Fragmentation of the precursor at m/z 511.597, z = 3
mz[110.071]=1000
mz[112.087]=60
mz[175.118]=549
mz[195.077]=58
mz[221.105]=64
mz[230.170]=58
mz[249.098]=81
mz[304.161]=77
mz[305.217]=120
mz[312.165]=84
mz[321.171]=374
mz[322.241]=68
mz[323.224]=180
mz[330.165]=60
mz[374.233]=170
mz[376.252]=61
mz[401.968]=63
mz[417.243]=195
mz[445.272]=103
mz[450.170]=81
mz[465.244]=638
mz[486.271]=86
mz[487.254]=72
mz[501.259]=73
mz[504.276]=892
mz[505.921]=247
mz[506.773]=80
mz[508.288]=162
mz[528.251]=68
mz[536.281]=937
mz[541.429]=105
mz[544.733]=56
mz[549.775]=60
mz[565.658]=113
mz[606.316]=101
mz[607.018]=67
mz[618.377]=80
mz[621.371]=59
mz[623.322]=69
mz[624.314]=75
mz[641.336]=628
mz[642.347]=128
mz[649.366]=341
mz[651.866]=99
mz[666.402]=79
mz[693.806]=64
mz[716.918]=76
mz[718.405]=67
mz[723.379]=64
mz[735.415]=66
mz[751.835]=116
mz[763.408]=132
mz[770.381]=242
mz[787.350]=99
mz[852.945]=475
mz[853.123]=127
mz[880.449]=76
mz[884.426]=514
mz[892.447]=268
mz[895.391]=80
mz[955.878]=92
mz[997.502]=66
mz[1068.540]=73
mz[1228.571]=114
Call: (tmtpro)-C(cam)ALNEHSLER [99%]
Explained intensity: 69% | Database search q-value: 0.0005 | Taxon: Homo sapiens | Measured neutral mass: 1531.769 Da
Marked peaks:
mz[110.071]=1000 = imm. H
mz[112.087]=60 = imm. R-NH3
mz[175.118]=549 = y1
mz[195.077]=58 = ?
mz[221.105]=64 = ?
mz[230.170]=58 = ?
mz[249.098]=81 = ?
mz[304.161]=77 = y2
mz[305.217]=120 = ?
mz[312.165]=84 = y5-H2O++
mz[321.171]=374 = y5++
mz[322.241]=68 = ?
mz[323.224]=180 = ?
mz[330.165]=60 = internal SLE
mz[374.233]=170 = ?
mz[376.252]=61 = ?
mz[401.968]=63 = ?
mz[417.243]=195 = y3
mz[445.272]=103 = ?
mz[450.170]=81 = ?
mz[465.244]=638 = b1
mz[486.271]=86 = y4-H2O
mz[487.254]=72 = y4-NH3
mz[501.259]=73 = ?
mz[504.276]=892 = y4
mz[505.921]=247 = precursor-NH3+++
mz[506.773]=80 = ?
mz[508.288]=162 = a2
mz[528.251]=68 = ?
mz[536.281]=937 = b2
mz[541.429]=105 = ?
mz[544.733]=56 = ?
mz[549.775]=60 = ?
mz[565.658]=113 = ?
mz[606.316]=101 = b8-H2O++
mz[607.018]=67 = ?
mz[618.377]=80 = ?
mz[621.371]=59 = a3
mz[623.322]=69 = y5-H2O
mz[624.314]=75 = y5-NH3
mz[641.336]=628 = y5
mz[642.347]=128 = ?
mz[649.366]=341 = b3
mz[651.866]=99 = ?
mz[666.402]=79 = ?
mz[693.806]=64 = ?
mz[716.918]=76 = ?
mz[718.405]=67 = ?
mz[723.379]=64 = ?
mz[735.415]=66 = a4
mz[751.835]=116 = ?
mz[763.408]=132 = b4
mz[770.381]=242 = y6
mz[787.350]=99 = ?
mz[852.945]=475 = ?
mz[853.123]=127 = ?
mz[880.449]=76 = ?
mz[884.426]=514 = y7
mz[892.447]=268 = b5
mz[895.391]=80 = ?
mz[955.878]=92 = ?
mz[997.502]=66 = y8
mz[1068.540]=73 = y9
mz[1228.571]=114 = ?

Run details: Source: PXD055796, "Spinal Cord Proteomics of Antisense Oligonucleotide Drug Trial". The sample was taken from Homo sapiens. Conditions of this sample: run type: fraction series; material: spinal cord tissue; extract: high-pH reversed-phase peptide fraction; fraction: 49. Protein digestion was performed with trypsin. The fragmentation method was HCD, and the measurements were made on Orbitrap Astral.